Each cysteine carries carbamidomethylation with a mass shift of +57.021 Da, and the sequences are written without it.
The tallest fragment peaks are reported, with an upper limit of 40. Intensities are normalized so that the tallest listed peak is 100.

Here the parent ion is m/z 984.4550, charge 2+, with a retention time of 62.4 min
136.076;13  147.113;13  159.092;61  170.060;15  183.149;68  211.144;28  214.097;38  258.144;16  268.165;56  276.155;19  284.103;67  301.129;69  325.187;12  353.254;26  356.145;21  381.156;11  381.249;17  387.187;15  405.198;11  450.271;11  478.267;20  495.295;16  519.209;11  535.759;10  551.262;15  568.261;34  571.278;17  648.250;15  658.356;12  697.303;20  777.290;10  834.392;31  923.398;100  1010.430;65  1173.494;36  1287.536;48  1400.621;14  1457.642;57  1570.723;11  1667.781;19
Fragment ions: 136.076 [imm(Y)], 147.113 [y1], 159.092 [imm(W)], 183.149 [int. PL-CO], 211.144 [int. PL], 258.144 [y2-H2O], 268.165 [int. PLG], 276.155 [y2], 284.103 [b2-NH3], 301.129 [b2], 325.187 [int. NPL], 356.145 [int. PEE], 381.156 [b3-NH3], 381.249 [int. PLGL], 387.187 [y3-H2O], 405.198 [y3], 495.295 [int. PLGLN], 519.209 [int. PEEY], 551.262 [b5-NH3], 568.261 [y4], 648.250 [int. PEEYE], 658.356 [int. PLGLNY], 697.303 [y5], 777.290 [int. PEEYEE], 834.392 [y14^2], 923.398 [y7], 1010.430 [y8], 1173.494 [y9], 1287.536 [y10], 1457.642 [y12], 1570.723 [y13], 1667.781 [y14]
First choice: WNPLGLNYSPEEYEEK (99%)
Modified residues: none
Formula: C90H126N20O30
Mass error: +0.3 ppm
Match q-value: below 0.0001
Source protein: Chlorophyll a-b binding protein, chloroplastic (PTTT1_LOCUS50880, A0A8J9TFJ8)
Location: 150-165
Organism: Phaeodactylum tricornutum
Order taken from the database: W1-N2, G5-L6, P10-E11

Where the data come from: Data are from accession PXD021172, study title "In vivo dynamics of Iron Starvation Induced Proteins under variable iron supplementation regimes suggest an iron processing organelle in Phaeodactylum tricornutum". Sample source (organism): Phaeodactylum tricornutum. Conditions of this sample: material: cells. Peptides were produced with trypsin as the protease. What were the spectra measured on? Q Exactive Plus.